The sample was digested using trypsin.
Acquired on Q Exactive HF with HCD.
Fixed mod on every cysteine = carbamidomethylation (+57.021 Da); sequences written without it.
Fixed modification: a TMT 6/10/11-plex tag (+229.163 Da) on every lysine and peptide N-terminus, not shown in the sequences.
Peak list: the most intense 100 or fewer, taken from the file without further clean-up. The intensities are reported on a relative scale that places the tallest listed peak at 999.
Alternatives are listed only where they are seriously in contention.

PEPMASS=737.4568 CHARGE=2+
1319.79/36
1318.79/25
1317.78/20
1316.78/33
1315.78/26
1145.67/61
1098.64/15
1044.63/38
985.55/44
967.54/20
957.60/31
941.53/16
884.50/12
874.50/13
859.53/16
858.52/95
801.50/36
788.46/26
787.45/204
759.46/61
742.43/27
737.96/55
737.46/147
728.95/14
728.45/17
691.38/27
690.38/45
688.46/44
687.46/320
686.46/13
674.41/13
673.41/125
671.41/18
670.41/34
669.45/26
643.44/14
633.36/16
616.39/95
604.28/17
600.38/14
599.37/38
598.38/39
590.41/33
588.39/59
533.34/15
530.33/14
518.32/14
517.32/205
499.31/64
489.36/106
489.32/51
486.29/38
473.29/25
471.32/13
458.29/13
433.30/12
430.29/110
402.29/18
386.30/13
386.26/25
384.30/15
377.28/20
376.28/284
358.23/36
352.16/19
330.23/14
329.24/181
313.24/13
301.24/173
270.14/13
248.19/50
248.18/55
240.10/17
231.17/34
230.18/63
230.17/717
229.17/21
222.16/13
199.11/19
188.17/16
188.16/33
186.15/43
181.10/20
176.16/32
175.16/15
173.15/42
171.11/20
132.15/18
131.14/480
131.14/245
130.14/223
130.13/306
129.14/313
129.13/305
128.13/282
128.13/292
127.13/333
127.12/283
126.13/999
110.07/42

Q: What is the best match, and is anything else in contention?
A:
1) VTSVGNPTIK [confident, 99%]

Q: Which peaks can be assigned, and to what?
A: 376.28 = y1 +K | 489.36 = y2 +I | 590.41 = y3 +T | 687.46 = y4 +P | 801.50 = y5 +N | 858.52 = y6 +G | 957.60 = y7 +V | 1044.63 = y8 +S | 1145.67 = y9 +T | 329.24 = b1 +V | 430.29 = b2 +T | 517.32 = b3 +S | 616.39 = b4 +V | 673.41 = b5 +G | 787.45 = b6 +N | 884.50 = b7 +P | 985.55 = b8 +T | 1098.64 = b9 +I | 669.45 = y4-H2O | 499.31 = b3-H2O | 598.38 = b4-H2O | 967.54 = b8-H2O | 301.24 = a1 | 402.29 = a2 | 489.32 = a3 | 588.39 = a4 | 759.46 = a6 | 728.45 = p-H2O++ | 737.46 = p++ | 171.11 = int(PT-CO) | 181.10 = int(PT-H2O) | 199.11 = int(PT) | 230.17 = whole tag | 126.13 = reporter | 127.12 = reporter | 127.13 = reporter | 128.13 = reporter | 128.13 = reporter | 129.13 = reporter | 129.14 = reporter | 130.13 = reporter | 130.14 = reporter | 131.14 = reporter | 131.14 = reporter | 132.15 = reporter isotope | 231.17 = whole tag isotope | 377.28 = y1 isotope | 518.32 = b3 isotope | 674.41 = b5 isotope | 688.46 = y4 isotope | 728.95 = p-H2O++ isotope | 737.96 = p++ isotope | 788.46 = b6 isotope | 859.53 = y6 isotope

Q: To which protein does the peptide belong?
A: Rho guanine nucleotide exchange factor 7 (ARHGEF7, Q14155), residues 579 to 588.

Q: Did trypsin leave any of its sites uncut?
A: There are none.

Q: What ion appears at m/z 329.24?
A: m/z 329.24 represents b1, namely the first residue (V), charge 1+.